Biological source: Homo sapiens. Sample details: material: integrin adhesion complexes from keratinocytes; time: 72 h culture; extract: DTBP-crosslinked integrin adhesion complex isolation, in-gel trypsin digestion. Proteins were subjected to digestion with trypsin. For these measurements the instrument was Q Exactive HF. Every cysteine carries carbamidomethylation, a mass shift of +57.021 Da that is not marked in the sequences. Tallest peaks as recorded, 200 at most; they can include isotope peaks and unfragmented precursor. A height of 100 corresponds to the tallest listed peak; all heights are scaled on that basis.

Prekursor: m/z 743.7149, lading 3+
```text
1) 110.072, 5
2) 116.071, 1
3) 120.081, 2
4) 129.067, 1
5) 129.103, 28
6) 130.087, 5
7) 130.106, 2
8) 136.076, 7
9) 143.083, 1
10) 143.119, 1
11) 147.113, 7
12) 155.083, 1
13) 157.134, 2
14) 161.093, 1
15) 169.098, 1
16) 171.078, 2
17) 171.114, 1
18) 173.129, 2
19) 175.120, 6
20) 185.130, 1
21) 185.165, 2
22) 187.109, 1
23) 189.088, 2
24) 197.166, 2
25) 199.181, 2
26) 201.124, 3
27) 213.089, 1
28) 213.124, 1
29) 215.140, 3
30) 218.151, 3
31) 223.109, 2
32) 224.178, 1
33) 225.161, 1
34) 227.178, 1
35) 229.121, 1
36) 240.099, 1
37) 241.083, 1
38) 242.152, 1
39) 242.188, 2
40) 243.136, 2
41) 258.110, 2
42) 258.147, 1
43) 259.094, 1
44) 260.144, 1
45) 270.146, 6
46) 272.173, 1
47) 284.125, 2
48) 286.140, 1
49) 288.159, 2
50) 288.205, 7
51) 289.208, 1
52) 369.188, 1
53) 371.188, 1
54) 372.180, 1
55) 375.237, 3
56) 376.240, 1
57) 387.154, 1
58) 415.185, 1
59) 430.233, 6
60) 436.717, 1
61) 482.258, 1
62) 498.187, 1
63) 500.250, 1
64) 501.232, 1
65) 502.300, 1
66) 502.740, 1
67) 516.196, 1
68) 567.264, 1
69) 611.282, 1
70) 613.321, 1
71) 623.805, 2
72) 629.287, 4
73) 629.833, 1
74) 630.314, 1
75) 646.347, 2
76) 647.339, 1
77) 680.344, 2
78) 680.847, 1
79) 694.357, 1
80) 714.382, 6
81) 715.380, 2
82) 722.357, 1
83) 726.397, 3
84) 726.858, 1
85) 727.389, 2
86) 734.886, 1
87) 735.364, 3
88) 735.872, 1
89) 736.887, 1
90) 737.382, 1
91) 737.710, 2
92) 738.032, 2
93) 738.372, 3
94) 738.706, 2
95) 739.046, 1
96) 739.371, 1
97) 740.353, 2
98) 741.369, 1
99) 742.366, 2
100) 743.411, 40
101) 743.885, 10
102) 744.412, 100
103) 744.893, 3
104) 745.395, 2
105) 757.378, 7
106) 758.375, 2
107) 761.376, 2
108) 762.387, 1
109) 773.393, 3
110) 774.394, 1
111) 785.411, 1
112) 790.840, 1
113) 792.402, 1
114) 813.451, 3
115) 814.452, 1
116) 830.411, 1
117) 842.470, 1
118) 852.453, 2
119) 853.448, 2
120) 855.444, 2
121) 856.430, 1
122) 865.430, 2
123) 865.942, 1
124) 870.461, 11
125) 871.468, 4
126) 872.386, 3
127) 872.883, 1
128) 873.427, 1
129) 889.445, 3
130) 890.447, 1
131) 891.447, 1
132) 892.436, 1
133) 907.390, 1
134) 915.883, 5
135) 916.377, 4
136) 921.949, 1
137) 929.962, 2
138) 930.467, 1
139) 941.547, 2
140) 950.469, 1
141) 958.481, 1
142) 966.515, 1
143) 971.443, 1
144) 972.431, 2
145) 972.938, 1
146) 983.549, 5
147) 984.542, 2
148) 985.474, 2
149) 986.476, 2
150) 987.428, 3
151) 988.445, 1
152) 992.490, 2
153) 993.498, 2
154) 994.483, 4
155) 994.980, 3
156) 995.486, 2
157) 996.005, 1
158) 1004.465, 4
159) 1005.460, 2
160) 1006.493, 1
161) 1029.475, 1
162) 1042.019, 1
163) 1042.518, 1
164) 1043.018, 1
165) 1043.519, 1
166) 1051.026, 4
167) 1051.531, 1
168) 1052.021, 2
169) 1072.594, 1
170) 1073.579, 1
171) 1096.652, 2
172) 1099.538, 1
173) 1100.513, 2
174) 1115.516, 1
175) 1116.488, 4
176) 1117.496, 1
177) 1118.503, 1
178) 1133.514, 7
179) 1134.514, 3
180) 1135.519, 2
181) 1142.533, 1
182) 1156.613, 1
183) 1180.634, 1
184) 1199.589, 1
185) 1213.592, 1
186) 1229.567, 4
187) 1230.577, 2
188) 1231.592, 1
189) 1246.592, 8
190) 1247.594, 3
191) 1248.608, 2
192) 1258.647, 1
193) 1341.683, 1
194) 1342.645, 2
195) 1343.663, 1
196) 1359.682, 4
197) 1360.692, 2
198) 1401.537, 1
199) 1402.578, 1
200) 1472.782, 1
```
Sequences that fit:
- KM(ox)EEAVGKVEELIESEAPPK: 0.90
Calculated monoisotopic mass: 2228.1246 Da | Precursor error: -0.8 ppm | Matched intensity: 26% | Cleavages seen: 9 of 19 | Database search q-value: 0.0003 | Source protein: Protein ARK2N (ARK2N, Q96B23) | Residues: 2-21 | Species: Homo sapiens | Stretches of unproven order: M2-G7, V9-E11, E14-A17
Identified fragments:
129.10  y1-H2O
870.46  y8
1246.59  b11
147.11  y1
757.38  y7
130.09  y1-NH3
983.55  y9
871.47  y8 13C
1229.57  b11-NH3
1359.68  b12
1051.03  y19^2
1247.59  b11 13C
726.40  y13-NH3^2
889.45  b8
738.37  prec-NH3^3 13C
738.03  prec-NH3^3
758.38  y7 13C
1100.51  b10-NH3
1360.69  b12 13C
680.34  b12^2
853.45  y8-NH3
738.71  prec-NH3^3 13C2
993.50  b18^2
737.71  prec-H2O^3
1230.58  b11-NH3 13C
623.81  b11^2
1342.65  b12-NH3
130.11  y1-H2O 13C
740.35  y7-NH3
1248.61  b11 13C2
852.45  y8-H2O
734.89  y13^2
1099.54  b10-H2O
1051.53  y19^2 13C
1043.52  b19^2 13C3
890.45  b8 13C
1472.78  b13
372.18  b7-H2O^2
436.72  b8-NH3^2
1043.02  b19^2 13C2
891.45  b8 13C2
1341.68  b12-H2O
792.40  b14-H2O^2
1042.52  b19^2 13C
966.52  y9-NH3
171.11  y3^2
1042.02  b19^2
739.05  prec-NH3^3 13C3
736.89  b13^2
680.85  b12^2 13C